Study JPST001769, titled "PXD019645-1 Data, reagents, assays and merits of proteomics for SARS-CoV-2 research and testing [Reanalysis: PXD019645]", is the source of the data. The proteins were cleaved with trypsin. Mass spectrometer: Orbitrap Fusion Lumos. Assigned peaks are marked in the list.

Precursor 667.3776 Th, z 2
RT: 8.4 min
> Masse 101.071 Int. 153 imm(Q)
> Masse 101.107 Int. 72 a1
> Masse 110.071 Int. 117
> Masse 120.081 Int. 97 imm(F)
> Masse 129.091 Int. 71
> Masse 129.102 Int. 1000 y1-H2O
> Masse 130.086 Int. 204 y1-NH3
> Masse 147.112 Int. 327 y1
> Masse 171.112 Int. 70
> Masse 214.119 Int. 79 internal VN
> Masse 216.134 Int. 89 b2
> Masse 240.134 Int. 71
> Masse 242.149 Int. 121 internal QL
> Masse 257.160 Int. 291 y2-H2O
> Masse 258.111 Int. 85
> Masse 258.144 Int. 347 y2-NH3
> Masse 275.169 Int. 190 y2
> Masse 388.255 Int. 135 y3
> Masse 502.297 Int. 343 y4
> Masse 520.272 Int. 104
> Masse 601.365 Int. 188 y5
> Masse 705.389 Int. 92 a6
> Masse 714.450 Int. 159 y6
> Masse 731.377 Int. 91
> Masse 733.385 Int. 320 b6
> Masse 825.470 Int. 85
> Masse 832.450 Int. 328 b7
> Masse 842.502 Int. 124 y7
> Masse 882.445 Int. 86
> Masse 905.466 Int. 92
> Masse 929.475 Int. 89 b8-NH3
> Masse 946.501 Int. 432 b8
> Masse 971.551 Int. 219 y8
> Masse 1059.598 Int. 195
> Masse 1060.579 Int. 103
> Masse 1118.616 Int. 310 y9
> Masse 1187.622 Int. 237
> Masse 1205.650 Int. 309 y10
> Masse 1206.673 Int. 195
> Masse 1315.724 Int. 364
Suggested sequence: KSFEQLVNLQK
How sure: high, 99%
PTMs: none
Elemental formula: C60H100N16O18
Theoretical neutral mass: 1332.7402 Da
Precursor error: +0.4 ppm
Matched intensity: 75%
Cleavages seen: 10 of 10
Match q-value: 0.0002
Order not fixed by the main ion series: none